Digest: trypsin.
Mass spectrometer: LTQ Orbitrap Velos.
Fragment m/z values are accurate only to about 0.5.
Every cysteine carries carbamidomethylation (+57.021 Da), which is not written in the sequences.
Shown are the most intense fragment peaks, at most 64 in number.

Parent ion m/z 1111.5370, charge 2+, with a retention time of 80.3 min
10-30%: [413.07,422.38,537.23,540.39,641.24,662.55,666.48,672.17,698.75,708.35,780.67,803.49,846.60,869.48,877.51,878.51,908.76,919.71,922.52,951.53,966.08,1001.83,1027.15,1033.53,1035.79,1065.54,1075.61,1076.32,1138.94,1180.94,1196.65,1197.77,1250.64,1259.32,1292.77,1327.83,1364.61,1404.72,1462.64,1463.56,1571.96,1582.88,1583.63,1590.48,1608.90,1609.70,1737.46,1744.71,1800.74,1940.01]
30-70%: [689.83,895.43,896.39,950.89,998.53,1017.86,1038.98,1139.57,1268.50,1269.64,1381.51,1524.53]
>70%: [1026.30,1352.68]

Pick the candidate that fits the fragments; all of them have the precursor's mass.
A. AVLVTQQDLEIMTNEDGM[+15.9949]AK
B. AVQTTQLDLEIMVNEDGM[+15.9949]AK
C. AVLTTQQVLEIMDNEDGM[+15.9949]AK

Answer: C (AVLTTQQVLEIMDNEDGM[+15.9949]AK). Matched b and y ions stand at 8 for A, 7 for B and 15 for C.

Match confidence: secure
Marked peaks: 422.38 [y4], 537.23 [y5 +D], 666.48 [y6 +E], 895.43 [y8 +DN], 1026.30 [y9 +M], 1139.57 [y10 +I], 1268.50 [y11 +E], 1381.51 [y12 +L], 1608.90 [y14 +QV], 919.71 [y16^2+ +TQ], 1076.32 [y19^2+ +VLT], 1196.65 [b11], 1327.83 [b12 +M], 1800.74 [b16], 1364.61 [y12-NH3], 1462.64 [y13-H2O], 1065.54 [b10-H2O], 1027.15 [y9 isotope], 1197.77 [b11 isotope], 1269.64 [y11 isotope], 1463.56 [y13-H2O isotope]